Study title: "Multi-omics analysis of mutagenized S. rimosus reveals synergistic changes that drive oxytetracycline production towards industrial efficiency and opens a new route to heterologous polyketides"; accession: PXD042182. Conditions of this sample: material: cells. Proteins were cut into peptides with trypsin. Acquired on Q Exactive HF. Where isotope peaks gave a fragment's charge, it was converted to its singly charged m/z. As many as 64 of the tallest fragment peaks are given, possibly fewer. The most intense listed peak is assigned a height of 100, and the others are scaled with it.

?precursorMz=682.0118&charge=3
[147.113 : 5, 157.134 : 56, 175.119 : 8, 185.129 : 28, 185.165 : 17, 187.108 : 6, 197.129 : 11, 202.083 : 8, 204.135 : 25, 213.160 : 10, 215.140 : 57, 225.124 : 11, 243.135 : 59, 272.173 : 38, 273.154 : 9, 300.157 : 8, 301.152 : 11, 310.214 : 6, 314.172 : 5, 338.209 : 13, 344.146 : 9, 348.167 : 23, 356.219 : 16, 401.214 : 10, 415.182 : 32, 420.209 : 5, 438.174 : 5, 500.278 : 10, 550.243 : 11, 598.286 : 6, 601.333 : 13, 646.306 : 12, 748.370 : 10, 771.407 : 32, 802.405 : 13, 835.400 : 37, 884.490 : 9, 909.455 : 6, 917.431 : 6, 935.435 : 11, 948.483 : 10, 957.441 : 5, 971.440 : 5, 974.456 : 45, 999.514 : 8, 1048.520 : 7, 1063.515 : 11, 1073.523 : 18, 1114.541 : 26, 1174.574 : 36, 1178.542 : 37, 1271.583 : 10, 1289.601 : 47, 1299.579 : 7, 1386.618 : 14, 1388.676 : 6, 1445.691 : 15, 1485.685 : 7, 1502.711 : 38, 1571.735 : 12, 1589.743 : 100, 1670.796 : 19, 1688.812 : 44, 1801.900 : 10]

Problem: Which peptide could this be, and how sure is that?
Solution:
#1 ELIVSGGVDTVGDRPETDGK [99%]

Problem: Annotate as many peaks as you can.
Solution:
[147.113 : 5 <y1+>, 157.134 : 56 <unknown>, 175.119 : 8 <unknown>, 185.129 : 28 <unknown>, 185.165 : 17 <internal IV-CO>, 187.108 : 6 <y2-NH3+>, 197.129 : 11 <unknown>, 202.083 : 8 <internal SGG>, 204.135 : 25 <y2+>, 213.160 : 10 <internal IV>, 215.140 : 57 <a2+>, 225.124 : 11 <b2-H2O+>, 243.135 : 59 <b2+>, 272.173 : 38 <unknown>, 273.154 : 9 <unknown>, 300.157 : 8 <unknown>, 301.152 : 11 <y3-H2O+>, 310.214 : 6 <unknown>, 314.172 : 5 <unknown>, 338.209 : 13 <b3-H2O+>, 344.146 : 9 <unknown>, 348.167 : 23 <unknown>, 356.219 : 16 <b3+>, 401.214 : 10 <unknown>, 415.182 : 32 <unknown>, 420.209 : 5 <y4+>, 438.174 : 5 <unknown>, 500.278 : 10 <unknown>, 550.243 : 11 <unknown>, 598.286 : 6 <unknown>, 601.333 : 13 <unknown>, 646.306 : 12 <y6+>, 748.370 : 10 <unknown>, 771.407 : 32 <unknown>, 802.405 : 13 <y7+>, 835.400 : 37 <unknown>, 884.490 : 9 <unknown>, 909.455 : 6 <unknown>, 917.431 : 6 <y8+>, 935.435 : 11 <unknown>, 948.483 : 10 <unknown>, 957.441 : 5 <unknown>, 971.440 : 5 <unknown>, 974.456 : 45 <y9+>, 999.514 : 8 <unknown>, 1048.520 : 7 <unknown>, 1063.515 : 11 <unknown>, 1073.523 : 18 <y10+>, 1114.541 : 26 <unknown>, 1174.574 : 36 <y11+>, 1178.542 : 37 <unknown>, 1271.583 : 10 <y12-H2O+>, 1289.601 : 47 <y12+>, 1299.579 : 7 <unknown>, 1386.618 : 14 <unknown>, 1388.676 : 6 <y13+>, 1445.691 : 15 <y14+>, 1485.685 : 7 <y15-NH3+>, 1502.711 : 38 <y15+>, 1571.735 : 12 <y16-H2O+>, 1589.743 : 100 <y16+>, 1670.796 : 19 <y17-H2O+>, 1688.812 : 44 <y17+>, 1801.900 : 10 <y18+>]

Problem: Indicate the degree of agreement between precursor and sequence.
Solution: The calculated value is m/z 682.0113, and the resulting error is +0.8 ppm.

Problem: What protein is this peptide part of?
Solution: NADH-quinone oxidoreductase subunit H (nqo6, A0ABY3Z3C7), residues 435 to 454.